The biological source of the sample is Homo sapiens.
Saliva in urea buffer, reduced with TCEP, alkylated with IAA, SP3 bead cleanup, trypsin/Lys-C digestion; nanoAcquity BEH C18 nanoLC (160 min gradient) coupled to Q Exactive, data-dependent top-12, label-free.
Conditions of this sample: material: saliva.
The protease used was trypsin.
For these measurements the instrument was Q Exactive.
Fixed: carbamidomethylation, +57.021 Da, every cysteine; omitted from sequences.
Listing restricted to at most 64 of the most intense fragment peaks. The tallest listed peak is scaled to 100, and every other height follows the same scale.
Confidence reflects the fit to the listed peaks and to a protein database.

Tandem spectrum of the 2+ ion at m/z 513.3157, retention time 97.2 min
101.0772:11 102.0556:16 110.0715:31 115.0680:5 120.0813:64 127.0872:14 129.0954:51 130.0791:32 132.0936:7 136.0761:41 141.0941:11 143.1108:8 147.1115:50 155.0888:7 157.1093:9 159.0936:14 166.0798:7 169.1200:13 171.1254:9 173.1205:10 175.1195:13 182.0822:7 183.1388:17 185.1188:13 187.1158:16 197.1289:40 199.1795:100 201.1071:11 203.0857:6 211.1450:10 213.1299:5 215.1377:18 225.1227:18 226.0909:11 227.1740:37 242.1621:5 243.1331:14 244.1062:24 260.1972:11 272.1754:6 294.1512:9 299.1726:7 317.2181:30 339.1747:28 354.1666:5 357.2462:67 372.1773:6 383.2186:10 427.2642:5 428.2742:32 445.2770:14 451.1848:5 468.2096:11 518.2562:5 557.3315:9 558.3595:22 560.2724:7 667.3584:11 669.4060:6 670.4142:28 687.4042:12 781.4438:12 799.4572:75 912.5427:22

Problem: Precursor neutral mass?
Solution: 1024.617 Da, from (m/z − 1.00728) × 2.

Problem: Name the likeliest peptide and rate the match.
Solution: LLELEAPLK - 99%

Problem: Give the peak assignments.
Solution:
mz,ion
147.11,y1 +K
260.20,y2 +L
357.25,y3 +P
557.33,y5 +EA
670.41,y6 +L
799.46,y7 +E
912.54,y8 +L
227.17,b2 +LL
781.44,y7-H2O
199.18,a2
354.17,internal ELE-H2O
372.18,internal ELE
102.06,imm. E

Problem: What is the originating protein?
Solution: Serine/threonine-protein phosphatase PP1-alpha catalytic subunit (PPP1CA, P62136), residues 52 to 60; the same sequence is also encoded elsewhere (other genes: 2).